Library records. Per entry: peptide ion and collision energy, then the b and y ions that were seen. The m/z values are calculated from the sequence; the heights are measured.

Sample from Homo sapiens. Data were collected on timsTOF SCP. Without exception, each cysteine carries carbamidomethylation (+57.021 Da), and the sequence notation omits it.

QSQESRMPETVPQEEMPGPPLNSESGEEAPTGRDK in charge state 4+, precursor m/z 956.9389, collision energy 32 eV
637.296 53 b11++
638.294 75 y12++
685.822 60 b12++
749.851 66 b13++
847.373 73 b7
878.894 88 b15++
944.414 100 b16++
944.425 96 b8
969.464 28 y19++
1034.984 61 y20++
1164.026 80 y22++
1273.584 37 b11

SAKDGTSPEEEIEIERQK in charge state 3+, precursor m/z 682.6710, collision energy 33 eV
401.725 84 y6++
402.198 100 b4
560.315 67 y4
622.786 52 b12++
802.442 86 y6
822.907 19 y14++
873.395 41 b9
880.421 69 y15++
886.421 61 b16++

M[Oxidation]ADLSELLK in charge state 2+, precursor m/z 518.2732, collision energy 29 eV
260.197 69 y2
334.107 52 b3
373.281 51 y3
447.191 52 b4
502.324 18 y4
534.223 53 b5
589.356 61 y5
663.265 50 b6
702.440 55 y6
776.349 36 b7
817.467 100 y7
888.504 42 y8